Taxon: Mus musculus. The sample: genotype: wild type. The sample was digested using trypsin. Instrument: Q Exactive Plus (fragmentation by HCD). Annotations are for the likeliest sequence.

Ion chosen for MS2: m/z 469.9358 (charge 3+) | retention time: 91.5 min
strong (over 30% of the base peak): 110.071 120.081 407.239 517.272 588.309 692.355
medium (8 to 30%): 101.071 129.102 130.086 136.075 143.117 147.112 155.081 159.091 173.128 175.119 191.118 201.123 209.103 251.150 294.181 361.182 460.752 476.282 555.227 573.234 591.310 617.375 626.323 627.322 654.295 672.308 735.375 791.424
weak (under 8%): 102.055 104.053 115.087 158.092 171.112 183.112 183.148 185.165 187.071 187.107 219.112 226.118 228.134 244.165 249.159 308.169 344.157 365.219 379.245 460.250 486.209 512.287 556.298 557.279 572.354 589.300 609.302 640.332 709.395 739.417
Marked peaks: 175.119 (y1 +R), 476.282 (y4 +STL), 591.310 (y5 +D), 692.355 (y6 +T), 791.424 (y7 +V), 251.150 (b2 +HL), 308.169 (b3 +G), 407.239 (b4 +V), 617.375 (b6 +PI), 158.092 (y1-NH3), 379.245 (a4), 110.071 (imm. H)
Proposed peptide: HLGVPIVTDSTLR
Conf.: very high, 99%
PTMs: none; Chemical formula: C62H106N18O19; Monoisotopic mass: 1406.7882 Da; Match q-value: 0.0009; Protein: Syntaxin-binding protein 1 (Stxbp1, O08599); Position in protein: 445-457; Organism: Mus musculus